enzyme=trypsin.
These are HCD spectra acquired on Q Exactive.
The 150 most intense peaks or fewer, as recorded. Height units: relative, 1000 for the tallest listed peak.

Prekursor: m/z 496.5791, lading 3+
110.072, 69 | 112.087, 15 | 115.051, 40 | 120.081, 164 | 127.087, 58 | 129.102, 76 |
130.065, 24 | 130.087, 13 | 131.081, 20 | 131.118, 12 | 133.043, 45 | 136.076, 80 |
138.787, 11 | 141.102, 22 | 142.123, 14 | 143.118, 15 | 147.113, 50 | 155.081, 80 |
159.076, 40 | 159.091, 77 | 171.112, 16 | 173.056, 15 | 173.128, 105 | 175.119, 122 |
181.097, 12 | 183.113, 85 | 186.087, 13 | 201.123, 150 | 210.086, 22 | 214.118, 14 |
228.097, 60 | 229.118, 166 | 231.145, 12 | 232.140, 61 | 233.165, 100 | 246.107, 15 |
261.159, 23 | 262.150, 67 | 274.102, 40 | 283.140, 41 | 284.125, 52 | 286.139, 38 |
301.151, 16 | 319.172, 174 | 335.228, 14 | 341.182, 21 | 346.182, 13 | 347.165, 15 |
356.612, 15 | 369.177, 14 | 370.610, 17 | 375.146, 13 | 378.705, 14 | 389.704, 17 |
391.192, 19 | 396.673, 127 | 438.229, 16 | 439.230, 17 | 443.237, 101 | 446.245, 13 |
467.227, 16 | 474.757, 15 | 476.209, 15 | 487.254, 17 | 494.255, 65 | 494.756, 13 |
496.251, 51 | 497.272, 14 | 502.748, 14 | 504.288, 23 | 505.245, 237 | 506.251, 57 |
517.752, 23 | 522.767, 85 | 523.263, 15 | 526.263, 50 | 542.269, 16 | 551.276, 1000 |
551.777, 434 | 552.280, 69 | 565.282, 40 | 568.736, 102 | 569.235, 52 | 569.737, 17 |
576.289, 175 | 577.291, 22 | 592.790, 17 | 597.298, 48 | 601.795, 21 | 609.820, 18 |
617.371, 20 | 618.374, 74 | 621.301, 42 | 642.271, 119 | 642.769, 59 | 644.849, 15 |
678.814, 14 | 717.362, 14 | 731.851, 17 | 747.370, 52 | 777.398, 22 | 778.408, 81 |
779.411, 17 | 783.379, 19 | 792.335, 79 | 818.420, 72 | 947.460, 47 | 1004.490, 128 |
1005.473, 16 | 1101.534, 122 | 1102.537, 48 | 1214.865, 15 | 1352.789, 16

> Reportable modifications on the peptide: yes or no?
Yes - a diglycine remnant of ubiquitin on K8.

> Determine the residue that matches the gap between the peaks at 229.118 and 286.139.
Here the gap is 57.021, a match for glycine (G) with its residue mass of 57.021.

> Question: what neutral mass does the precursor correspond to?
Applying (m/z − 1.00728) × 3 yields 1486.715 Da.

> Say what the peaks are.
imm(R-NH3) = 112.087, PG-CO internal = 127.087, GT-CO internal = 131.081, PG internal = 155.081, GT internal = 159.076, imm(W) = 159.091, DG internal = 173.056, y1 = 175.119, a2 = 201.123, b2 = 229.118, y2 = 262.150, DGT internal = 274.102, PGE internal = 284.125, b3 = 286.139, y3 = 319.172, b4-H2O = 369.177, y8++ = 502.748, y4 = 505.245, y4 13C = 506.251, PGEK(gg) internal = 526.263, y9-H2O++ = 542.269, y9++ = 551.276, y9++ 13C = 551.777, y9++ 13C2 = 552.280, y5 = 576.289, y5 13C = 577.291, y10-H2O++ = 592.790, PGEK(gg)A internal = 597.298, y10++ = 601.795, y11-H2O++ = 621.301, y12-H2O++ = 678.814, PGEK(gg)AW internal = 783.379, y6 = 818.420, y7 = 947.460, y8 = 1004.490, y9 = 1101.534, y9 13C = 1102.537

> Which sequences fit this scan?
LDGTPGEK(gg)AWGSR (high)

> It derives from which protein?
Rho GTPase-activating protein 30 (Arhgap30, Q640N3), residues 974 to 986.

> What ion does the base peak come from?
Identity of m/z 551.276: y9++ - the last 9 residues (PGEKAWGSR), charge 2+.